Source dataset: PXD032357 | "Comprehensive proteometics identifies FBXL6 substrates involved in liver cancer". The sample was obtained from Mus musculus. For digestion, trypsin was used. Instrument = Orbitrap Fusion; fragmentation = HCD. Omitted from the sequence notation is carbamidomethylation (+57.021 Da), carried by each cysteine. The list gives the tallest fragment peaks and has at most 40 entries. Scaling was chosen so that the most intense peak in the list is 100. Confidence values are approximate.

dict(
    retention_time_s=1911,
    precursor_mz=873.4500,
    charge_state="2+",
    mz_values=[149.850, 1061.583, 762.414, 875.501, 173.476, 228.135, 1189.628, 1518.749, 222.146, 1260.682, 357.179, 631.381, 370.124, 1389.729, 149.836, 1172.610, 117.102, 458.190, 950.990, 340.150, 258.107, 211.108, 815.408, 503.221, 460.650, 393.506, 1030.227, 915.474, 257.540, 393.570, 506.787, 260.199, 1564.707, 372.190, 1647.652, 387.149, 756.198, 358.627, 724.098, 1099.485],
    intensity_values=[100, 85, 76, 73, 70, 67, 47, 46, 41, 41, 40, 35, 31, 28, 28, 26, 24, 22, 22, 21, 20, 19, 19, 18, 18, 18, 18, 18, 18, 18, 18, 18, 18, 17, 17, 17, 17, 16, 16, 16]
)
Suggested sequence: VQEEAQWLMK[GG]ELK
Confidence in the match: strong, 90%
Next best: VQEEAQWLMKELK[GG] - very weak, 5%
The site of the modification is ambiguous.
Modified residues: a diglycine remnant of ubiquitin on K10; Calculated monoisotopic mass: 1744.8818 Da; Mass error: +2.1 ppm; Measured neutral mass: 1744.885 Da; Order not fixed by the main ion series: V1-Q2, K10-E11, L12-K13
Annotated peaks under the best match: b2-NH3 = 211.11, b2 = 228.14, int(QE) = 258.11, y2 = 260.20, b3-NH3 = 340.15, b3 = 357.18, int(K[GG]E) = 372.19, int(QEE) = 387.15, int(QEEA) = 458.19, y4 = 631.38, y5 = 762.41, y12-NH3^2+ = 815.41, y6 = 875.50, y7 = 1061.58, y8-NH3 = 1172.61, y8 = 1189.63, y9 = 1260.68, y10 = 1389.73, y11 = 1518.75